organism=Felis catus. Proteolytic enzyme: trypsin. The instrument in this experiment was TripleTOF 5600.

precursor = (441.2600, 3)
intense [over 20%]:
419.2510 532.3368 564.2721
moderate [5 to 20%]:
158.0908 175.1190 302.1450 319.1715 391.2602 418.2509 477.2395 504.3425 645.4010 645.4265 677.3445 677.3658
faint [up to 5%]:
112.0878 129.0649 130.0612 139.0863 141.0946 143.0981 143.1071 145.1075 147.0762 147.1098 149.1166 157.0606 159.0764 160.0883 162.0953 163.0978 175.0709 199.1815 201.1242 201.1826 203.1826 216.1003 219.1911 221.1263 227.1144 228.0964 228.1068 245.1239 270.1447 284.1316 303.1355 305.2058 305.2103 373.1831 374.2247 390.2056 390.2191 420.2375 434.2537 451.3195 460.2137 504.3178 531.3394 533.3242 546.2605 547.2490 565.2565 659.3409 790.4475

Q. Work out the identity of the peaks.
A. 175.1190 [y1 +R] | 319.1715 [y3 +GS] | 160.0883 [y3^2] | 390.2056 [y4 +A] | 477.2395 [y5 +S] | 564.2721 [y6 +S] | 677.3658 [y7 +I] | 790.4475 [y8 +L] | 419.2510 [b1 +(itraq8)-N] | 532.3368 [b2 +I] | 645.4265 [b3 +L] | 158.0908 [y1-NH3] | 245.1239 [y2-NH3] | 302.1450 [y3-NH3] | 373.1831 [y4-NH3] | 460.2137 [y5-NH3] | 546.2605 [y6-H2O] | 547.2490 [y6-NH3] | 659.3409 [y7-H2O] | 391.2602 [a1] | 504.3425 [a2] | 129.0649 [int(AG)] | 147.0762 [int(SS-CO)] | 157.0606 [int(SS-H2O)] | 159.0764 [int(SA)] | 175.0709 [int(SS)] | 201.1242 [int(IS)] | 112.0878 [imm. R-NH3] | 305.2103 [tag ion]

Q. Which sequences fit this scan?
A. {"(itraq8)-NILISSAGSR": "99%"}

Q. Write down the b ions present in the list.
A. b1, b2 and b3.

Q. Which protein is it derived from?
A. Collagen type VI alpha 3 chain (COL6A3, A0ABI7X184), residues 912 to 921.

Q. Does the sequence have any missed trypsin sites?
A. It has none.

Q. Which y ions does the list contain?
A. y1, y3, y4, y5, y6, y7 and y8.